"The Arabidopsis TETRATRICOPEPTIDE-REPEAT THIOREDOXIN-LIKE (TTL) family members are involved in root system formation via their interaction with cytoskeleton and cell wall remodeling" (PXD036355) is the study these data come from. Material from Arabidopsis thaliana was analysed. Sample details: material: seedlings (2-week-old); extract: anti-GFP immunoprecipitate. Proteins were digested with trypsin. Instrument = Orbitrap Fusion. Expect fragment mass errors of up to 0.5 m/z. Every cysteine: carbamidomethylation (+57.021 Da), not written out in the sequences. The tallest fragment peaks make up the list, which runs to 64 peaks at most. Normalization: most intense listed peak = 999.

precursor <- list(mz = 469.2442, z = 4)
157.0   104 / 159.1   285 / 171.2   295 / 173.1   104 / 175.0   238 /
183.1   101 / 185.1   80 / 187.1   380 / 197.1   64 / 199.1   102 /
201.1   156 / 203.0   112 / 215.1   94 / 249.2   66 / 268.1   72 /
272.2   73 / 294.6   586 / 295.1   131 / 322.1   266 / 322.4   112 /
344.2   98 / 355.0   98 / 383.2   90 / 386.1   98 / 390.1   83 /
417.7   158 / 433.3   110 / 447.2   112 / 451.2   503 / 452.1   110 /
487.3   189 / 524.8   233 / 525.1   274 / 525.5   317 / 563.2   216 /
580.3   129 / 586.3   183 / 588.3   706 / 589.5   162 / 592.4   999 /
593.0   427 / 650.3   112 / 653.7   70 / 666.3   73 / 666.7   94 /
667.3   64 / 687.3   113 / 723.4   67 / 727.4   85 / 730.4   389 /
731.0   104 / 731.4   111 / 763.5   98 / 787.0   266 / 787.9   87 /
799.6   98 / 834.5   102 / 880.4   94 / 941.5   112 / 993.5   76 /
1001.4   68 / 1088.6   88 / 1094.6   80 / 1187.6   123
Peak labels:
- y1 +R, 175.0
- y2 +F, 322.1
- y3 +E, 451.2
- y4++ +H, 294.6
- y5 +V, 687.3
- y5++, 344.2
- y6 +F, 834.5
- y6++, 417.7
- y10++, 666.3
- y11++ +K, 730.4
- y12++ +I, 787.0
- y14+++ +SD, 592.4
- b2 +VS, 187.1
- b5++ +DIK, 272.2
- b10, 1187.6
- a2, 159.1
- y4 or y9++, 588.3
- y3 M+1, 452.1
Match: VSDIKRPEDFVHEFR (0.99)
Error: -0.3 ppm; Explained intensity: 48%; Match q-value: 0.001; Observed mass: 1872.948 Da; Order not shown by the fragments: R6-D9